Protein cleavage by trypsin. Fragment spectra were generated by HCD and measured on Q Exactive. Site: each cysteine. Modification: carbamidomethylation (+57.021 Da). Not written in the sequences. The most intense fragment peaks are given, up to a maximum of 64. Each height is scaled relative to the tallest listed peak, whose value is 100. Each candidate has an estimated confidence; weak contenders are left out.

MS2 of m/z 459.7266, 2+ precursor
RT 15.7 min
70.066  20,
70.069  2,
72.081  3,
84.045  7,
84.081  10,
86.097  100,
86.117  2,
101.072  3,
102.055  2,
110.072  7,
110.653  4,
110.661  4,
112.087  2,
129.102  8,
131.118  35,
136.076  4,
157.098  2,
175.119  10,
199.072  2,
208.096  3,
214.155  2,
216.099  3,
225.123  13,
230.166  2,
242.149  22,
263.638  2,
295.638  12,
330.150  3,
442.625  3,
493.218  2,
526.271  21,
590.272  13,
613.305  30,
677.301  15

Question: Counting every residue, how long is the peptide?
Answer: The peptide has 8 residues.

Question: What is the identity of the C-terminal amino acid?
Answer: R, that is, arginine.

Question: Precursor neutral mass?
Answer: M = (m/z − 1.00728) × 2 = 917.439 Da.

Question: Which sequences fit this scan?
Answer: LQSPGNM[+15.9949]R
Confidence: 0.99

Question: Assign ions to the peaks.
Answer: 86.097 [immonium L/I]; 613.305 [y6-CH4SO]; 242.149 [b2]; 526.271 [y5-CH4SO]; 70.066 [immonium P]; 677.301 [y6]; 590.272 [y5]; 225.123 [b2-NH3]; 295.638 [y5^2+]; 175.119 [y1]; 84.045 [immonium Q-NH3]; 330.150 [y6-H2O^2+]; 101.072 [immonium Q]; 216.099 [int(QS)]; 493.218 [y4]; 263.638 [y5-CH4SO^2+]; 214.155 [a2]; 112.087 [immonium R-NH3]